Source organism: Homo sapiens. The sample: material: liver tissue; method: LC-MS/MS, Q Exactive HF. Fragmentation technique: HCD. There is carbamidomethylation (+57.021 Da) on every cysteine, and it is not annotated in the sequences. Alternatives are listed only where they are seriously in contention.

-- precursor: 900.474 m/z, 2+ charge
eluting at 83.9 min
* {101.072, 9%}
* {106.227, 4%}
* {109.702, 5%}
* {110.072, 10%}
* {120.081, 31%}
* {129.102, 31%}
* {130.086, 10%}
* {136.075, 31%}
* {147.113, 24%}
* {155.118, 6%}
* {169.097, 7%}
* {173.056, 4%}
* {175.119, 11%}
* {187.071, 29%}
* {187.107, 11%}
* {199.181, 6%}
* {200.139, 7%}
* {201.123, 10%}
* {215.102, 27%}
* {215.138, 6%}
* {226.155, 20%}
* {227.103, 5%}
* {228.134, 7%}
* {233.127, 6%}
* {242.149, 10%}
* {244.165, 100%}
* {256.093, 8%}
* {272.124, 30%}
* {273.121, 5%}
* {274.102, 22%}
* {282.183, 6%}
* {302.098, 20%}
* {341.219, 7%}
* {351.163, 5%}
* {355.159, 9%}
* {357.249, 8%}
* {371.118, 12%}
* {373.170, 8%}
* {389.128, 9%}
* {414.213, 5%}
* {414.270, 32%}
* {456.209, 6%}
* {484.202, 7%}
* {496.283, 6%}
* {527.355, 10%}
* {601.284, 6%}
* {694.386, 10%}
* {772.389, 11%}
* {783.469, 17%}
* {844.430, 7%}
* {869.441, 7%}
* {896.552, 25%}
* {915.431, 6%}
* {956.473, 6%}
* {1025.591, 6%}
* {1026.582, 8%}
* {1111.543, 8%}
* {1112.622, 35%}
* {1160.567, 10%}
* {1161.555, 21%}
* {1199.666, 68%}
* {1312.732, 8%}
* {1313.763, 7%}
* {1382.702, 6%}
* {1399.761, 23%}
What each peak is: 101.072 -> imm(Q); 129.102 -> y1-H2O; 130.086 -> y1-NH3; 147.113 -> y1; 173.056 -> int DG; 187.071 -> int GE; 187.107 -> a2; 201.123 -> int SL; 215.102 -> b2; 226.155 -> y2-H2O; 242.149 -> int LQ; 244.165 -> y2; 256.093 -> int GES-H2O; 272.124 -> b3; 274.102 -> int GES; 302.098 -> int DGE; 357.249 -> y3; 389.128 -> int DGES; 414.270 -> y4; 527.355 -> y5; 601.284 -> b6; 783.469 -> y7; 896.552 -> y8; 1025.591 -> y9; 1112.622 -> y10; 1199.666 -> y11; 1312.732 -> y12; 1399.761 -> y13
Rank 1: VDGESLSSELQQLGLPK
Assignment confidence: 99%
Taxon: Homo sapiens